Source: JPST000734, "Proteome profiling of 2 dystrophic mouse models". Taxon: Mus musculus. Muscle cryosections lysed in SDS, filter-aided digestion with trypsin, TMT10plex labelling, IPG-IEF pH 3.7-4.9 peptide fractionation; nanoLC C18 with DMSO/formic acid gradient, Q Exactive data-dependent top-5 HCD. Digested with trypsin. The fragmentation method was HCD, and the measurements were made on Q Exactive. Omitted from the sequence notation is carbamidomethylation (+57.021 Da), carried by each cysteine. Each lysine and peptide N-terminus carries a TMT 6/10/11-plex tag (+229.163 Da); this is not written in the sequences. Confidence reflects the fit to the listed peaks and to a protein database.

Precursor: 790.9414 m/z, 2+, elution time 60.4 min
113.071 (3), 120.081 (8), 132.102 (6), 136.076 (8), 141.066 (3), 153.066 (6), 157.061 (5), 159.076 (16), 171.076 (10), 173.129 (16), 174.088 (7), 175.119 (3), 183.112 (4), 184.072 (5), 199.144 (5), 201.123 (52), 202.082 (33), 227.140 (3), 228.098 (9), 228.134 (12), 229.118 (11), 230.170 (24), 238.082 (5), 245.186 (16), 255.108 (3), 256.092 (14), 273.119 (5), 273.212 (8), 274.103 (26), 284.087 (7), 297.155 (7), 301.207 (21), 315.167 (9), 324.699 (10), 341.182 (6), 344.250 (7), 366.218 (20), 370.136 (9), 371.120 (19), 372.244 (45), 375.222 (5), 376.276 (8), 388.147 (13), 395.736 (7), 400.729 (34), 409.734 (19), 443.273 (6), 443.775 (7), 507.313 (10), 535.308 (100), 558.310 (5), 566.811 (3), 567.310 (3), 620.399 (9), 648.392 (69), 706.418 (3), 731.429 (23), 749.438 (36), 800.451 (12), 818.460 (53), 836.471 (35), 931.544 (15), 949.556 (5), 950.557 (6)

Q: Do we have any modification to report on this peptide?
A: Modifications to report: none.

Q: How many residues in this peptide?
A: Number of residues: 13.

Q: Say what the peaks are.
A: 132.10 -> y1+ +L | 245.19 -> y2+ +L | 301.21 -> b1+ +A | 372.24 -> b2+ +A | 535.31 -> b3+ +Y | 648.39 -> b4+ +L | 749.44 -> b5+ +T | 836.47 -> b6+ +S | 949.56 -> b7+ +L | 731.43 -> b5-H2O+ | 818.46 -> b6-H2O+ | 931.54 -> b7-H2O+ | 273.21 -> a1+ | 344.25 -> a2+ | 507.31 -> a3+ | 620.40 -> a4+ | 141.07 -> int. SA-H2O | 159.08 -> int. SA | 173.13 -> int. SL-CO | 174.09 -> int. NS-CO | 183.11 -> int. SL-H2O | 184.07 -> int. NS-H2O | 201.12 -> int. SL | 202.08 -> int. NS | 228.13 -> int. LN | 229.12 -> int. DL | 255.11 -> int. NSA-H2O | 256.09 -> int. SAD-H2O | 273.12 -> int. NSA | 274.10 -> int. SAD | 297.16 -> int. SLN-H2O | 315.17 -> int. SLN | 388.15 -> int. NSAD | 136.08 -> imm. Y | 230.17 -> intact tag | 950.56 -> b7+ isotope

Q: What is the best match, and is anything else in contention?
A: {"AAYLTSLNSADLL": "99%"}

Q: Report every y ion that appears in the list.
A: y1 and y2.

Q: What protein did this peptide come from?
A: Myosin-4 (Myh4, Q5SX39), residues 387 to 399.

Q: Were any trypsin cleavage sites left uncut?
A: Missed sites: 0.

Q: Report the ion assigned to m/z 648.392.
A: The ion observed at m/z 648.392 is b4+. It represents the first 4 residues (AAYL), charge 1+.